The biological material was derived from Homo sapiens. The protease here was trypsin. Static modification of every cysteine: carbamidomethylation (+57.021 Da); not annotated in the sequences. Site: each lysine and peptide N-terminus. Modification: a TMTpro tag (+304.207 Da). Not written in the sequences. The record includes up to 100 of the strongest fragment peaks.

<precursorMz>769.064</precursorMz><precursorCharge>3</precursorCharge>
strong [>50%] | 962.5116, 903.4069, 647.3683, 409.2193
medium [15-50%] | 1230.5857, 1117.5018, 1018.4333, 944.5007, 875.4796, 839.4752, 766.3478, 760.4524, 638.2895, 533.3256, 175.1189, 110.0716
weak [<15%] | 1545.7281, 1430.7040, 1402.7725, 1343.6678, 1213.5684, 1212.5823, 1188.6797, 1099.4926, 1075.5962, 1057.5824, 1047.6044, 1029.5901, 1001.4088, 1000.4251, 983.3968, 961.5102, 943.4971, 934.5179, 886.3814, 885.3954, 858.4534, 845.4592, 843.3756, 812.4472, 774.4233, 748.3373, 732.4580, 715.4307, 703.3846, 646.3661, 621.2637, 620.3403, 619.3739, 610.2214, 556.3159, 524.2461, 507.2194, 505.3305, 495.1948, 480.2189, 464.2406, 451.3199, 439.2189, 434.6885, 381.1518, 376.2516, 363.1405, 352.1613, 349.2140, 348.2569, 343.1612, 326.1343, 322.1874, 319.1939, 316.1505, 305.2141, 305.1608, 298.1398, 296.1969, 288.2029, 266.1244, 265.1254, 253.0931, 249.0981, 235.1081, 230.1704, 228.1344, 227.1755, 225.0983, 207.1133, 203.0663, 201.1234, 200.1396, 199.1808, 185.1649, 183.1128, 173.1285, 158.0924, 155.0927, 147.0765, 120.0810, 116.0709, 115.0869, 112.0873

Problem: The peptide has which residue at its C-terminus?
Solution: R, arginine.

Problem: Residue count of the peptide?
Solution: It contains 17 residues.

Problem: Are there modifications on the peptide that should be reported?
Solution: No, none to report.

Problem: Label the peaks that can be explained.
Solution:
y1: 175.1189
y2: 322.1874
y3: 409.2193
y4: 524.2461
y5: 638.2895
y6: 766.3478
y7: 903.4069
y8: 1018.4333
y9: 1117.5018
y10: 1230.5857
y11: 1343.6678
y12: 1430.7040
y13: 1545.7281
b2: 533.3256
b3: 647.3683
b4: 760.4524
b5: 875.4796
b6: 962.5116
b7: 1075.5962
b8: 1188.6797
b10: 1402.7725
y1-NH3: 158.0924
y2-NH3: 305.1608
y4-NH3: 507.2194
y5-NH3: 621.2637
y6-H2O: 748.3373
y7-H2O: 885.3954
y7-NH3: 886.3814
y8-H2O: 1000.4251
y8-NH3: 1001.4088
y9-H2O: 1099.4926
y10-H2O: 1212.5823
y10-NH3: 1213.5684
b5-NH3: 858.4534
b6-H2O: 944.5007
b7-H2O: 1057.5824
a2: 505.3305
a3: 619.3739
a4: 732.4580
a6: 934.5179
a7: 1047.6044
int(SI-CO): 173.1285
int(SI-H2O): 183.1128
int(II-CO): 199.1808
int(IN-CO): 200.1396
int(SI): 201.1234
int(DS): 203.0663
int(SF-CO): 207.1133
int(DH-CO): 225.0983
int(II): 227.1755
int(IN): 228.1344
int(SF): 235.1081
int(DH): 253.0931
int(HQ): 266.1244
int(LDS-H2O): 298.1398
int(LDS): 316.1505
int(NLD): 343.1612
int(VDH): 352.1613
int(DHQ): 381.1518
int(VDHQ): 480.2189
int(DHQN): 495.1948
imm. H: 110.0716
imm. R-NH3: 112.0873
imm. F: 120.0810
cleaved tag: 305.2141

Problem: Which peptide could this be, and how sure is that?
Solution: DINLDSIIVDHQNDSFR (0.99)